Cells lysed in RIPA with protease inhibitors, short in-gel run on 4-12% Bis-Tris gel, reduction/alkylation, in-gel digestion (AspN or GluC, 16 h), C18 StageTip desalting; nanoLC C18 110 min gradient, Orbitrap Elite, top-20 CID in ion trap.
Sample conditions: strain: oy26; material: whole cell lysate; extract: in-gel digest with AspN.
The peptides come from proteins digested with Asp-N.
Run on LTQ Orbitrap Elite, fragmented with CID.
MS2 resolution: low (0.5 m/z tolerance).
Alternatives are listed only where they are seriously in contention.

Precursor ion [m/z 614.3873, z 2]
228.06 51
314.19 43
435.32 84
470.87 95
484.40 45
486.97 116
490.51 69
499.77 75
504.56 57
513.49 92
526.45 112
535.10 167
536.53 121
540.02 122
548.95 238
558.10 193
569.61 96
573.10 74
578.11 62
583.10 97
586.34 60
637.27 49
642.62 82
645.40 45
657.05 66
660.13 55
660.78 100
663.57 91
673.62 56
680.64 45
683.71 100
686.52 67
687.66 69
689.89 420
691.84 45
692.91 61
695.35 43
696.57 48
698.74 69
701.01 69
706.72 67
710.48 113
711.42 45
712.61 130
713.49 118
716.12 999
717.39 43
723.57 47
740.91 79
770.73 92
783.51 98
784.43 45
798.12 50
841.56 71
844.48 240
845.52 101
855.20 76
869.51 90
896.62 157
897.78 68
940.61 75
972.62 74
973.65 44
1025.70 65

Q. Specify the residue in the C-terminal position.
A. Leucine or isoleucine, i.e. L/I.

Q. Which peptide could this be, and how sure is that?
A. GVVKGKTLLEAI
Posterior probability: 99%
Runners-up: n/a

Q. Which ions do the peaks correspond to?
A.
y3-H2O: 314.19
y9 2+: 486.97
b10 2+: 513.49
y10 2+: 536.53
b11 2+: 548.95
b8: 783.51
b8 13C: 784.43
y8: 844.48
y8 13C: 845.52
b9: 896.62
b9 13C: 897.78
y9: 972.62
y9 13C: 973.65
b10: 1025.70

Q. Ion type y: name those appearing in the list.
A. y8, y9 and y10.

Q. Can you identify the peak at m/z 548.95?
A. m/z 548.95: b11 2+, the first 11 residues (GVVKGKTLLEA), charge 2+.

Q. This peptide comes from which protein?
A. Elongation factor 1-alpha-A (tef101, P0CT53), residues 219 to 230 (shared; other genes: 1).

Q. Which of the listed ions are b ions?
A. b8, b9, b10 and b11.